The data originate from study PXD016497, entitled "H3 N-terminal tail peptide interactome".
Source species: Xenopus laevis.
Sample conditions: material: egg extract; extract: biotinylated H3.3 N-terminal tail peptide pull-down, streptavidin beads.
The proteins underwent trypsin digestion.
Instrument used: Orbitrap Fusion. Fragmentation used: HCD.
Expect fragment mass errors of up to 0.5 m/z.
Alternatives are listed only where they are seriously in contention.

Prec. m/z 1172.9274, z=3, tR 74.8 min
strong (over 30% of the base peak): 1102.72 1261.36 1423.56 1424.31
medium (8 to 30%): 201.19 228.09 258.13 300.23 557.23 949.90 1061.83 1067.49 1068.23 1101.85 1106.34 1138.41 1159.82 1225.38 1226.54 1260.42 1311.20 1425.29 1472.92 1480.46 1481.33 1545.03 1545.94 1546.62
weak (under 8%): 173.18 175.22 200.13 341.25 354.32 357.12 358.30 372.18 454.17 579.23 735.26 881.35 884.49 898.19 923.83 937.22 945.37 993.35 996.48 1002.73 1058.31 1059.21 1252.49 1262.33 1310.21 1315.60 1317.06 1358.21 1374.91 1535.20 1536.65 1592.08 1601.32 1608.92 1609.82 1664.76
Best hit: SLVQENPEVAMDSIVHMTQHISPTQ[Deamidated]RAEIVR
Assignment confidence: 0.50
Could also be: SLVQENPEVAMDSIVHMTQ[Deamidated]HISPTQRAEIVR, probability 0.30; SLVQENPEVAMDSIVHMTQHISPTQRAEIVR isolated at M+1, probability 0.05
Protein match: acetyl-CoA carboxylase (acaca.S, A0A1L8H7I7) | Residues: 2308-2338 | Taxon: Xenopus laevis | Precursor neutral mass: 3515.760 Da
Marked peaks for the first candidate:
175.22,y1
372.18,y6^2
579.23,y10^2
884.49,y15^2
1002.73,y17^2
1059.21,y18^2
1102.72,y19^2
1159.82,y20^2
1225.38,y21^2
1261.36,y22^2
1423.56,y25^2
949.90,y25^3
1480.46,y26^2
1545.03,y27^2
1106.34,y29^3
201.19,b2
300.23,b3
557.23,b5
996.48,b9
1067.49,b10
173.18,a2